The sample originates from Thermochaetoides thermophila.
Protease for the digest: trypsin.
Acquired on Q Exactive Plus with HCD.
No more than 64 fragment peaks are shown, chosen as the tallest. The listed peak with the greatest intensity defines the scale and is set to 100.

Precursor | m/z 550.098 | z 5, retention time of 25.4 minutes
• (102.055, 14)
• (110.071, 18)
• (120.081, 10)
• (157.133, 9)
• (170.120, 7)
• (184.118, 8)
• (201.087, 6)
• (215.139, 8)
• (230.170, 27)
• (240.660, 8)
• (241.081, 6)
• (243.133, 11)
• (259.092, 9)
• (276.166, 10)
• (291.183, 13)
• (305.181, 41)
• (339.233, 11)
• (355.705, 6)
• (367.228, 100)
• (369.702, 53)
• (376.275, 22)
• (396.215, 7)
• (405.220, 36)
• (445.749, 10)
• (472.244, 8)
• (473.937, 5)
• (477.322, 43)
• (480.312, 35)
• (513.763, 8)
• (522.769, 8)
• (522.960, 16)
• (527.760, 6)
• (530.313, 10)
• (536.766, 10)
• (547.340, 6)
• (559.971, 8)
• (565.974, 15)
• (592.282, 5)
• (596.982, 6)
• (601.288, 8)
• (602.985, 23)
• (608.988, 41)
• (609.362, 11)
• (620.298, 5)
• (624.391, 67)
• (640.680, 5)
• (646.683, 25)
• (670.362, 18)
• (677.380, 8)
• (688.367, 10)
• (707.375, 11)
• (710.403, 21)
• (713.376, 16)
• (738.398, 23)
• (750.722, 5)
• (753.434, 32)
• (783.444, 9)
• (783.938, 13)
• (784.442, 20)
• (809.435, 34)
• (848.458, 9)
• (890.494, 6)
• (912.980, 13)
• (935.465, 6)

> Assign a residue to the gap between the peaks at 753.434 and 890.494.
gap=137.060; residue=histidine (H); residue mass=137.059

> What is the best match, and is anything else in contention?
(+229.16)-HLEEAIEEFGK(+229.16)DHEFTK(+229.16), near certain, 99%

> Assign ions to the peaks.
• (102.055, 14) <imm. E>
• (110.071, 18) <imm. H>
• (120.081, 10) <imm. F>
• (157.133, 9) <?>
• (170.120, 7) <?>
• (184.118, 8) <b_1^2>
• (201.087, 6) <int. EA>
• (215.139, 8) <int. LE-CO>
• (230.170, 27) <intact tag>
• (240.660, 8) <b_2^2>
• (241.081, 6) <int. EE-H2O>
• (243.133, 11) <int. LE>
• (259.092, 9) <int. EE>
• (276.166, 10) <?>
• (291.183, 13) <?>
• (305.181, 41) <b_3^2>
• (339.233, 11) <a_1>
• (355.705, 6) <?>
• (367.228, 100) <b_1>
• (369.702, 53) <b_4^2>
• (376.275, 22) <y_1>
• (396.215, 7) <b_5-H2O^2>
• (405.220, 36) <b_5^2>
• (445.749, 10) <y_5^2>
• (472.244, 8) <?>
• (473.937, 5) <y_8^3>
• (477.322, 43) <y_2>
• (480.312, 35) <b_2>
• (513.763, 8) <?>
• (522.769, 8) <?>
• (522.960, 16) <y_9^3>
• (527.760, 6) <?>
• (530.313, 10) <int. GK(+229.16)D>
• (536.766, 10) <?>
• (547.340, 6) <?>
• (559.971, 8) <?>
• (565.974, 15) <y_10^3>
• (592.282, 5) <?>
• (596.982, 6) <?>
• (601.288, 8) <?>
• (602.985, 23) <?>
• (608.988, 41) <y_11^3>
• (609.362, 11) <?>
• (620.298, 5) <?>
• (624.391, 67) <y_3>
• (640.680, 5) <?>
• (646.683, 25) <y_12^3>
• (670.362, 18) <y_13^3>
• (677.380, 8) <int. FGK(+229.16)D>
• (688.367, 10) <?>
• (707.375, 11) <?>
• (710.403, 21) <y_8^2>
• (713.376, 16) <y_14^3>
• (738.398, 23) <b_4>
• (750.722, 5) <?>
• (753.434, 32) <y_4>
• (783.444, 9) <?>
• (783.938, 13) <y_9^2>
• (784.442, 20) <y_9^2 iso1>
• (809.435, 34) <b_5>
• (848.458, 9) <y_10^2>
• (890.494, 6) <y_5>
• (912.980, 13) <y_11^2>
• (935.465, 6) <?>

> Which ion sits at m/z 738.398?
m/z 738.398 is b_4: the first 4 residues (HLEE), charge 1+.

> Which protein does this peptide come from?
Peptidase M1 leukotriene A4 hydrolase/aminopeptidase C-terminal domain-containing protein (CTHT_0062520, G0SE57, Chaetomium thermophilum), residues 348 to 364.

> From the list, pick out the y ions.
y1, y2, y3, y4, y5, y8, y9, y10, y11, y12, y13 and y14.

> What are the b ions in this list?
b1, b2, b3, b4 and b5.